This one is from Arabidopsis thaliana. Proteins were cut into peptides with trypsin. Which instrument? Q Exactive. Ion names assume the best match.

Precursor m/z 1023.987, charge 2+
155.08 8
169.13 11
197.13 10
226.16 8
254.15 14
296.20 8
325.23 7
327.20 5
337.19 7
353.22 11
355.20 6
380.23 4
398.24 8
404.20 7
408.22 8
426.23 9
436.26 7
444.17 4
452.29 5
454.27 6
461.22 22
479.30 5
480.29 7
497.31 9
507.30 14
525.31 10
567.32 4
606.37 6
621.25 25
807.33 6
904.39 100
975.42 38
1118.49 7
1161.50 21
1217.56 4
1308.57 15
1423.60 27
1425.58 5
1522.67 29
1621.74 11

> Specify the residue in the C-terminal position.
K, that is, lysine.

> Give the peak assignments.
904.39	y7
975.42	y8
1522.67	y12
1423.60	y11
621.25	y5
461.22	y4
1161.50	y9
1308.57	y10
254.15	internal GPV
507.30	b6-H2O
1621.74	y13
169.13	internal PV-CO
353.22	internal GPVV
197.13	internal PV
525.31	b6
497.31	a6
426.23	b5
408.22	b5-H2O
155.08	b2-H2O
398.24	a5
296.20	internal PVV
404.20	y3
355.20	internal TGPV
807.33	y6
606.37	b7-H2O
444.17	internal PWC[Carbamidomethyl]

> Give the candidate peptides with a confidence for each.
ATGPVVVDFWAPWC[Carbamidomethyl]GPC[Carbamidomethyl]K (99%)